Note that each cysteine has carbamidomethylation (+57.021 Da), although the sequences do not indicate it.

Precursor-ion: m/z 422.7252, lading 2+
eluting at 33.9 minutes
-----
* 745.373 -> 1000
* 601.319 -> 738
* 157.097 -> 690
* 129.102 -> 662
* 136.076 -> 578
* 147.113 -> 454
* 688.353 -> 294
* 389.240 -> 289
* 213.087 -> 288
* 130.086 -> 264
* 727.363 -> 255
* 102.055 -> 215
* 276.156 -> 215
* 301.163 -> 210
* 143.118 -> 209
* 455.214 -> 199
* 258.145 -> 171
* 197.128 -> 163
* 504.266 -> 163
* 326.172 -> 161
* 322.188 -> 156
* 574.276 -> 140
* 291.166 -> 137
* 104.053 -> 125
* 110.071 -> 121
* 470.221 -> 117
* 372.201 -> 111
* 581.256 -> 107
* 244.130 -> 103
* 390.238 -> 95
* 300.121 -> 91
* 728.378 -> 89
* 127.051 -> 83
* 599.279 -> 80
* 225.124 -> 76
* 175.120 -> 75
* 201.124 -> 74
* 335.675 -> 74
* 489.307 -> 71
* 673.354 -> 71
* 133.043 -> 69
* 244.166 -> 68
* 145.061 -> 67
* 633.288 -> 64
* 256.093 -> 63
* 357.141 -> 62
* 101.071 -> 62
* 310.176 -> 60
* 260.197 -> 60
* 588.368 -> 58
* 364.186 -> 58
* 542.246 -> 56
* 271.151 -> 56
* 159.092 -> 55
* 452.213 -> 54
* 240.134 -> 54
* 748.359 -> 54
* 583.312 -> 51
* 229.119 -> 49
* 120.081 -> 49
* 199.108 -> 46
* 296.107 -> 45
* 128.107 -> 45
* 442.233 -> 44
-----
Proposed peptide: VGSPDLEK
Confidence in the match: 99%
Modified residues: none | Monoisotopic mass: 843.4338 Da | Precursor mass error: +2.4 ppm | Bonds covered: 7 of 7 | Protein's organism: Bombyx mori | Measured neutral mass: 843.436 Da | Residues the ladder does not order: none
Peak identities: 745.373 -> y7; 601.319 -> y5; 157.097 -> b2; 129.102 -> a2; 147.113 -> y1; 688.353 -> y6; 389.240 -> y3; 213.087 -> int(PD); 130.086 -> y1-NH3; 727.363 -> y7-H2O; 102.055 -> Imm-E; 276.156 -> y2; 301.163 -> y5 2+; 455.214 -> int(PDLE); 258.145 -> y2-H2O; 504.266 -> y4; 326.172 -> int(PDL); 244.130 -> b3; 300.121 -> int(SPD); 127.051 -> int(GS-H2O); 201.124 -> int(DL-CO); 335.675 -> y6-H2O 2+; 145.061 -> int(GS); 357.141 -> int(GSPD); 364.186 -> y7-H2O 2+; 583.312 -> y5-H2O; 229.119 -> int(DL)

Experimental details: The sample comes from Bombyx mori. Sample conditions: material: whole animal; time: egg, freshly laid (white); stage: egg. For digestion, trypsin was used. Spectra were recorded on Orbitrap Exploris 480 using HCD fragmentation.